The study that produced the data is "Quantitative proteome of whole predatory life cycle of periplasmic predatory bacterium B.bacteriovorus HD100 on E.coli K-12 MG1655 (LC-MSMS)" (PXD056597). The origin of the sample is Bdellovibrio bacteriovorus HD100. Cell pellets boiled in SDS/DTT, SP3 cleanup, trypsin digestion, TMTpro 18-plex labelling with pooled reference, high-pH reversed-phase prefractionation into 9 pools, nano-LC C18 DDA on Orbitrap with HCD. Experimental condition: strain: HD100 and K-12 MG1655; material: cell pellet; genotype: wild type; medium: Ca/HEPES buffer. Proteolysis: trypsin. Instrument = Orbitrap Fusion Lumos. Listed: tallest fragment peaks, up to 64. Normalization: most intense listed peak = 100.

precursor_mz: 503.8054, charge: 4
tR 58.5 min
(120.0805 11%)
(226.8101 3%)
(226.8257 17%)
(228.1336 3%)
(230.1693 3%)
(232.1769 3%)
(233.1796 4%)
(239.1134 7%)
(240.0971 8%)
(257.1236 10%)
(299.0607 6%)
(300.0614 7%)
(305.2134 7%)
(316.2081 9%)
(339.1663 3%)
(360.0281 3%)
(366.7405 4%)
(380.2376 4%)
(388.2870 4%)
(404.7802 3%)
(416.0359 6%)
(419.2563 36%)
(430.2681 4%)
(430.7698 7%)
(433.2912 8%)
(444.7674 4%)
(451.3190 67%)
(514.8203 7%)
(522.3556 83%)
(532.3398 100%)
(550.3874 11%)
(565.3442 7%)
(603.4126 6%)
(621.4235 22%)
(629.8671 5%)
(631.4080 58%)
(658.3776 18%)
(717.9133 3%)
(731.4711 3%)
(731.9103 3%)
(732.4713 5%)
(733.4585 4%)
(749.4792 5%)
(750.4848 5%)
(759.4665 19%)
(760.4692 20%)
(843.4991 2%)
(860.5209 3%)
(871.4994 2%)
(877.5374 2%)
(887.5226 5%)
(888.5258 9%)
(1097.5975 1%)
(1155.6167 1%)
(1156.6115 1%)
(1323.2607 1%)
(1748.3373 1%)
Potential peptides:
1. (tmtpro)-AK(tmtpro)GYTEGFVK(tmtpro) | high, 99%
Mods: a TMTpro tag on the N-terminus, a TMTpro tag on K2 and a TMTpro tag on K10
Chemical formula: C75[13C]21H153N15[15N]6O24
Calculated mass: 2011.1924 Da
Mass error: +0.0 ppm
Share of listed intensity explained: 22%
Bonds covered: 8 of 9
From protein: Dihydrolipoyl dehydrogenase (lpdA, Q6MJP0)
Order not fixed by the main ion series: A1-K2
Peak labels: imm. F 120.0805, whole tag 305.2134, b2²⁺ 404.7802, b3²⁺ 433.2912, y1 451.3190, b4²⁺ 514.8203, y2 550.3874, b5²⁺ 565.3442, b6²⁺ 629.8671, b7²⁺ 658.3776, b8²⁺ 731.9103
Looks chimeric with: (tmtpro)-NLVQQVAK(tmtpro) (3+), giving y2 522.3556, b2 532.3398, y3 621.4235, b3 631.4080, y4 749.4792, b4 759.4665, y5 877.5374, b5 887.5226